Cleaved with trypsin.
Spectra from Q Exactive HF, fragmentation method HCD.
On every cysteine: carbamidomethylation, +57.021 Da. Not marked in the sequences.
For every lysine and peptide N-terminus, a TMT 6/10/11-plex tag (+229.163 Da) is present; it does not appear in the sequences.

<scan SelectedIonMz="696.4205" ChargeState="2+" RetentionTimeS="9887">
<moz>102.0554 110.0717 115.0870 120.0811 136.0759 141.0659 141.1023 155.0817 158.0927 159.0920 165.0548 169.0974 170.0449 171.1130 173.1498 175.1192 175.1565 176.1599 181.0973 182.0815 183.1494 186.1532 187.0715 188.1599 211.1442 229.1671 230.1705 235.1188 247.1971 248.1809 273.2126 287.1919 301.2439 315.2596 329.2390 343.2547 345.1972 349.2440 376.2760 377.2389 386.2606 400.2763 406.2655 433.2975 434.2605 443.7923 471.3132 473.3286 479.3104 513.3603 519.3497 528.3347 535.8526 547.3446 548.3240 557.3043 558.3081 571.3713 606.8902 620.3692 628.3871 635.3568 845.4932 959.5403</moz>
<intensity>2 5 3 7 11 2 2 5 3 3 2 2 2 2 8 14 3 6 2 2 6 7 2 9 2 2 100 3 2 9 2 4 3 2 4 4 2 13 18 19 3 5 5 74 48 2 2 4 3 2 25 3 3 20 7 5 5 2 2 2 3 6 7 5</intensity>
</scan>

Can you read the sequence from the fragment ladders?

Precursor (2+) at m/z 696.4205: neutral mass 1390.826 Da.

In the y series, reading runs from the C-terminus and begins at water plus a proton (19.018):
y1 376.2760: +357.2582 = K(+229.16)
y2 433.2975: +57.0215 = G
y3 548.3240: +115.0265 = possibly D
y4 635.3568: +87.0328 = S
y6 845.4932: +210.1364 = a gap that fits L/I + P (order open)
MH+ - last y ion: 546.34 = a gap, not read here

The b series goes from the N-terminus, and its starting value is a proton (1.007):
b1 377.2389: +376.2316 = F with the terminal +229.16
b2 434.2605: +57.0216 = G
b3 547.3446: +113.0841 = L/I
b(n) 959.5403: +412.1957 = a gap, not read here
Delta mass, final b ion to full peptide (MH+ minus water): 414.28 = a gap that fits G + K(+229.16) (order open)

These singly charged ions give only part of the sequence: FGL{210.1364}S{115.0265}GK. Read L as L or I.

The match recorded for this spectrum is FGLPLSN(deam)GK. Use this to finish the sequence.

PL accounts for the 210.1364 gap (calc. 210.137).
N(deam) accounts for the 115.0265 gap (calc. 115.027).
Whole peptide: calculated 1390.823 Da, measured 1390.826.

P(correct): 0.99
Annotation: y1 +K (376.2760), y2 +G (433.2975), y3 +N(deam) (548.3240), y4 +S (635.3568), y6 +PL (845.4932), b1 +F (377.2389), b2 +G (434.2605), b3 +L (547.3446), b7 (959.5403), a1 (349.2440), a2 (406.2655), a3 (519.3497), internal GL (171.1130), internal LP-CO (183.1494), internal LP (211.1442), immonium F (120.0811), tag ion (230.1705)